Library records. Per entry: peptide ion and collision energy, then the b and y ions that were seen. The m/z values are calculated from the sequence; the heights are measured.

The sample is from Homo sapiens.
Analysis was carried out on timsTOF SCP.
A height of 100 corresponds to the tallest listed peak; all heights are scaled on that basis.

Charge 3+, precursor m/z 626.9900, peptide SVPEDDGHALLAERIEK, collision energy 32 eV
389.239[54] <y3>; 486.298[86] <y8++>; 511.233[55] <b10++>; 521.816[63] <y9++>;
528.230[32] <b5>; 545.341[58] <y4>; 618.857[58] <y11++>; 674.383[25] <y5>;
676.370[49] <y12++>; 733.884[66] <y13++>; 745.420[100] <y6>; 745.865[4] <b14++>;
798.405[68] <y14++>; 846.931[79] <y15++>; 858.504[41] <y7>; 896.465[40] <y16++>;
971.588[37] <y8>; 1042.625[39] <y9>; 1236.706[22] <y11>

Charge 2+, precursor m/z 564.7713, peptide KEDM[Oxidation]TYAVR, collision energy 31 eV
373.172[70] <b3>; 508.288[70] <y4>; 609.336[100] <y5>; 855.355[56] <b7>;
871.398[39] <y7>; 1000.440[34] <y8>

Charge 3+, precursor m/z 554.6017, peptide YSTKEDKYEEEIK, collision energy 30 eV
251.103[30] <b2>; 260.197[42] <y2>; 352.150[16] <b3>; 362.661[25] <b6++>;
389.239[42] <y3>; 405.698[28] <y6++>; 426.709[28] <b7++>; 469.745[35] <y7++>;
480.245[10] <b4>; 508.240[33] <b8++>; 518.282[48] <y4>; 527.259[31] <y8++>;
591.780[34] <y9++>; 609.288[29] <b5>; 637.283[36] <b10++>; 647.325[77] <y5>;
655.827[53] <y10++>; 701.804[27] <b11++>; 706.351[90] <y11++>; 724.315[16] <b6>;
749.867[100] <y12++>; 758.346[26] <b12++>; 810.388[65] <y6>; 852.410[2] <b7>;
938.483[18] <y7>; 1015.473[26] <b8>; 1053.510[14] <y8>; 1144.516[23] <b9>;
1182.552[6] <y9>

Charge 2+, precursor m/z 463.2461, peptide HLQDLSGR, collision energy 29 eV
251.150[27] <b2>; 319.172[59] <y3>; 379.209[20] <b3>; 432.257[100] <y4>;
494.236[34] <b4>; 547.283[29] <y5>; 607.320[26] <b5>; 675.342[88] <y6>;
694.352[17] <b6>; 751.373[24] <b7>; 788.426[50] <y7>

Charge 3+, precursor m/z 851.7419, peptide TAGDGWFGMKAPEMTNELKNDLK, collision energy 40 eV
260.197[86] <y2>; 489.267[98] <y4>; 588.241[74] <b6>; 603.313[100] <y10++>;
617.362[87] <y5>; 674.803[61] <b13++>; 716.361[83] <y12++>; 730.446[48] <y6>;
735.310[90] <b7>; 751.880[49] <y13++>; 859.488[37] <y7>; 881.447[42] <y15++>;
909.958[70] <y16++>; 983.492[62] <y17++>; 1105.043[83] <y19++>; 1122.504[63] <b11>;
1348.599[27] <b13>

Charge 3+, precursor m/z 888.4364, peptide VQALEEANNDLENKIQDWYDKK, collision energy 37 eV
228.134[89] <b2>; 275.208[61] <y2>; 299.171[100] <b3>; 412.255[55] <b4>;
541.298[33] <b5>; 553.298[17] <y4>; 612.325[82] <y9++>; 733.867[16] <y11++>;
739.377[40] <y5>; 741.378[45] <b7>; 855.421[27] <b8>; 962.966[65] <b17++>;
982.463[49] <y7>; 997.484[81] <y16++>; 1062.006[53] <y17++>; 1126.527[32] <y18++>;
1183.069[44] <y19++>; 1218.588[69] <y20++>

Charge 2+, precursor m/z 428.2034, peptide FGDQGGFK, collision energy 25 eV
294.181[63] <y2>; 320.124[33] <b3>; 351.203[26] <y3>; 408.224[36] <y4>;
448.183[39] <b4>; 536.283[54] <y5>; 562.226[30] <b6>; 651.310[100] <y6>;
708.331[70] <y7>; 709.294[21] <b7>